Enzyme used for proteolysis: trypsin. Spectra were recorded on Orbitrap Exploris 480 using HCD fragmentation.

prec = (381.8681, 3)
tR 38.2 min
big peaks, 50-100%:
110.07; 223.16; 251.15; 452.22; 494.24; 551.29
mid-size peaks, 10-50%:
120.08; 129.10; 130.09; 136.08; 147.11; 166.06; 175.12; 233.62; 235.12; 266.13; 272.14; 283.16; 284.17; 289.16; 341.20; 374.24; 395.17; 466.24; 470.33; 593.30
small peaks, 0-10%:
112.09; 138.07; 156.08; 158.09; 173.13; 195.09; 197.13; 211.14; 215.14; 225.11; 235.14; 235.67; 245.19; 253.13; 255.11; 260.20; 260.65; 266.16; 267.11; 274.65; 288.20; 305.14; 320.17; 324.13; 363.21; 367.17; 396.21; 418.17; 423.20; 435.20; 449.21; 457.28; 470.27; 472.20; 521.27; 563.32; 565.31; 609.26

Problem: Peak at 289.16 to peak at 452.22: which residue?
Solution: Measured gap 163.06 versus residue mass 163.06: a match to tyrosine (Y).

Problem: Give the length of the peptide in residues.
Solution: Its length is 10 residues.

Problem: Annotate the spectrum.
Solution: 175.12 y1 | 289.16 y2 | 452.22 y3 | 551.29 y4 | 266.13 b3 | 395.17 b4 | 494.24 b5 | 593.30 b6 | 158.09 y1-NH3 | 272.14 y2-NH3 | 435.20 y3-NH3 | 367.17 a4 | 466.24 a5 | 565.31 a6 | 195.09 int GH | 267.11 int HE | 324.13 int GHE | 423.20 int GHEV | 110.07 immonium H | 112.09 immonium R-NH3 | 136.08 immonium Y

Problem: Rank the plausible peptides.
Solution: AGHEVVVYNR (confidence 99%)

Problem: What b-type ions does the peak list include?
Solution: b3, b4, b5 and b6.

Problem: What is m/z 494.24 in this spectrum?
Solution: mz=494.24; ion=b5; description=the first 5 residues (AGHEV), charge 1+